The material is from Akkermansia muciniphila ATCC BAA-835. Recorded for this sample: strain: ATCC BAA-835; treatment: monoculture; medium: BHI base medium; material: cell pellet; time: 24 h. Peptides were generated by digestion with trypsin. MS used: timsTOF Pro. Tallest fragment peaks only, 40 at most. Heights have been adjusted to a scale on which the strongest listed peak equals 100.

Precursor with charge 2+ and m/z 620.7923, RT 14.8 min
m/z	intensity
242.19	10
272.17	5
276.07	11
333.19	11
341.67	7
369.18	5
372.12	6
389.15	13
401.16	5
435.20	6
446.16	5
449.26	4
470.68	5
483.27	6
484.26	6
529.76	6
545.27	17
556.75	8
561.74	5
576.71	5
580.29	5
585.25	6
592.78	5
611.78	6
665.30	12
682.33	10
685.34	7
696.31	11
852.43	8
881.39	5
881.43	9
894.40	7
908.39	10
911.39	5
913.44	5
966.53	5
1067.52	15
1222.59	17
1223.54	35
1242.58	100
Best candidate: C[Carbamidomethyl]DLGIHPDWK (confidence 99%)
Mods: carbamidomethylation on C1
Elemental formula: C55H81N15O16S
Calculated mass: 1239.5706 Da
Mass error: -0.5 ppm
Matched intensity: 30%
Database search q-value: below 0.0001
Protein: tRNA modification GTPase MnmE (mnmE, B2UPK5)
Location: 333-342
Protein's organism: Akkermansia muciniphila
Neutral mass: 1239.570 Da
Order taken from the database: C1-D2, P7-D8, W9-K10
Ion assignments:
242.19	10	unknown
272.17	5	unknown
276.07	11	b2
333.19	11	y2
341.67	7	y5^2
369.18	5	unknown
372.12	6	unknown
389.15	13	b3
401.16	5	unknown
435.20	6	unknown
446.16	5	b4
449.26	4	unknown
470.68	5	unknown
483.27	6	y8^2
484.26	6	unknown
529.76	6	unknown
545.27	17	y4
556.75	8	unknown
561.74	5	unknown
576.71	5	unknown
580.29	5	unknown
585.25	6	unknown
592.78	5	unknown
611.78	6	parent-18^2
665.30	12	y5-17
682.33	10	y5
685.34	7	unknown
696.31	11	b6
852.43	8	y7
881.39	5	unknown
881.43	9	unknown
894.40	7	unknown
908.39	10	b8
911.39	5	unknown
913.44	5	unknown
966.53	5	unknown
1067.52	15	unknown
1222.59	17	unknown
1223.54	35	unknown
1242.58	100	unknown